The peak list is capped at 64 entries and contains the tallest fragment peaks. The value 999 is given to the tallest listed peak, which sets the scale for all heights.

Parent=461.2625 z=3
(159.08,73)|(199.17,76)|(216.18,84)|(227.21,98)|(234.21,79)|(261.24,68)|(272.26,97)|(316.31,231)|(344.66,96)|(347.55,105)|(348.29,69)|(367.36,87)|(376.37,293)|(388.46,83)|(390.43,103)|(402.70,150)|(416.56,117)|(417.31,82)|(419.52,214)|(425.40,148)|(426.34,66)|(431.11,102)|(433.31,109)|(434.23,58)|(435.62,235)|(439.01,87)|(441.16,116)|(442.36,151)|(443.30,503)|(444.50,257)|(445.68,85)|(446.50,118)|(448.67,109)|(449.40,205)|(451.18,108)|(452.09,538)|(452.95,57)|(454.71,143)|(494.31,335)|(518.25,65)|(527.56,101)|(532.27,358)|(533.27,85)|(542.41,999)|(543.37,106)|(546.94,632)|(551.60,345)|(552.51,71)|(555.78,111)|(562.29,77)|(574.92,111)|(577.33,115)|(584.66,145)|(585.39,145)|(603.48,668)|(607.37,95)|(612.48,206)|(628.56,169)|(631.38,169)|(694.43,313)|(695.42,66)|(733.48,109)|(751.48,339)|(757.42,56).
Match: SALPYVGSIFLSK (almost certain)
Calculated mass: 1380.7653 Da
Share of listed intensity explained: 29%
Cleavages seen: 9 of 12
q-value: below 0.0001
Measured neutral mass: 1380.766 Da
Order not shown by the fragments: S1-A2, P4-Y5, S12-K13
Peak identities:
(159.08,73) [b(2)]|(199.17,76) [unknown]|(216.18,84) [y(2)-18]|(227.21,98) [unknown]|(234.21,79) [y(2)]|(261.24,68) [unknown]|(272.26,97) [b(3)]|(316.31,231) [b(6)^2]|(344.66,96) [b(7)^2]|(347.55,105) [unknown]|(348.29,69) [unknown]|(367.36,87) [unknown]|(376.37,293) [y(7)^2]|(388.46,83) [b(8)^2]|(390.43,103) [unknown]|(402.70,150) [unknown]|(416.56,117) [unknown]|(417.31,82) [unknown]|(419.52,214) [unknown]|(425.40,148) [unknown]|(426.34,66) [unknown]|(431.11,102) [unknown]|(433.31,109) [unknown]|(434.23,58) [unknown]|(435.62,235) [unknown]|(439.01,87) [unknown]|(441.16,116) [unknown]|(442.36,151) [unknown]|(443.30,503) [unknown]|(444.50,257) [unknown]|(445.68,85) [unknown]|(446.50,118) [unknown]|(448.67,109) [unknown]|(449.40,205) [unknown]|(451.18,108) [unknown]|(452.09,538) [unknown]|(452.95,57) [unknown]|(454.71,143) [unknown]|(494.31,335) [y(4)]|(518.25,65) [b(10)^2]|(527.56,101) [unknown]|(532.27,358) [b(5)]|(533.27,85) [b(5) M+1]|(542.41,999) [unknown]|(543.37,106) [unknown]|(546.94,632) [unknown]|(551.60,345) [unknown]|(552.51,71) [unknown]|(555.78,111) [y(10)^2]|(562.29,77) [unknown]|(574.92,111) [b(11)^2]|(577.33,115) [unknown]|(584.66,145) [unknown]|(585.39,145) [unknown]|(603.48,668) [unknown]|(607.37,95) [y(5)]|(612.48,206) [y(11)^2]|(628.56,169) [unknown]|(631.38,169) [b(6)]|(694.43,313) [y(6)]|(695.42,66) [y(6) M+1]|(733.48,109) [unknown]|(751.48,339) [y(7)]|(757.42,56) [b(8)-18].

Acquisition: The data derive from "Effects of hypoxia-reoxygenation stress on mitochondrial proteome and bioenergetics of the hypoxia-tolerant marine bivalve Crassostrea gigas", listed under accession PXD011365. Biological source: Magallana gigas. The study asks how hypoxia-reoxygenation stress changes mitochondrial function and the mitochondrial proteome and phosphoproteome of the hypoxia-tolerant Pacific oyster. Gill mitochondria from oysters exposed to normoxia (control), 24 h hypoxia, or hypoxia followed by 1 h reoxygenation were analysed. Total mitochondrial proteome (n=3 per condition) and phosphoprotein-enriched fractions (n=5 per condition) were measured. Experimental condition: material: gill mitochondria; extract: phosphoprotein-enriched mitochondrial proteins. The proteins had been digested by trypsin. Ions fragmented via CID. The fragment scans are low resolution (about ±0.5 m/z).